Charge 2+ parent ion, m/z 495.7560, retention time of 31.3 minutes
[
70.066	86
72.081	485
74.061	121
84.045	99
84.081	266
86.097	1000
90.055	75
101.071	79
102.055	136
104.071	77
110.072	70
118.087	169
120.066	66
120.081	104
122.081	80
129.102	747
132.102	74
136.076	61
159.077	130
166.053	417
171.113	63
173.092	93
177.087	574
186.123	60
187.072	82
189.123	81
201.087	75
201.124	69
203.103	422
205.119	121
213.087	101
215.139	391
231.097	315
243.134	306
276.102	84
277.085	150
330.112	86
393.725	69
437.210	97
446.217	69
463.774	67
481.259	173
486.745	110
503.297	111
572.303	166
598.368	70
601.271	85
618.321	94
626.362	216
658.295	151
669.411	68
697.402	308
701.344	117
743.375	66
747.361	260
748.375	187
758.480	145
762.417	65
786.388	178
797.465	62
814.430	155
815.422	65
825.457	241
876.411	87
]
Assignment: GEARVLAQM(ox) (confident)
Mods: oxidation on M9
Formula: C40H71N13O14S
Calculated mass: 989.4964 Da
Share of listed intensity explained: 34%
Cleavages seen: 4 of 8
Source protein: Transmembrane protein 94 (TMEM94, Q12767)
Organism: Homo sapiens
Residues the ladder does not order: G1-E2, A3-L6
Identified fragments: 166.053 = y1 | 187.072 = b2 | 626.362 = b6 | 697.402 = b7 | 825.457 = b8 | 276.102 = y2-18 | 277.085 = y2-17 | 159.077 = a2 | 598.368 = a6 | 797.465 = a8 | 486.745 = p-18^2 | 72.081 = imm V | 84.045 = imm E-18 | 86.097 = imm L/I | 101.071 = imm Q | 102.055 = imm E

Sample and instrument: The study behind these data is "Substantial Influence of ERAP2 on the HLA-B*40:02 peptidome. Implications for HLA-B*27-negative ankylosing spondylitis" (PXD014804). Taxon: Homo sapiens. Recorded for this sample: strain: HMy2.C1R transfected with HLA-B*40:02; material: B lymphoblastoid cells; extract: HLA class I-bound peptides (W6/32 immunoaffinity, acid elution). Take into account that no protease digestion was applied to these peptides. Run on Q Exactive, fragmented with HCD.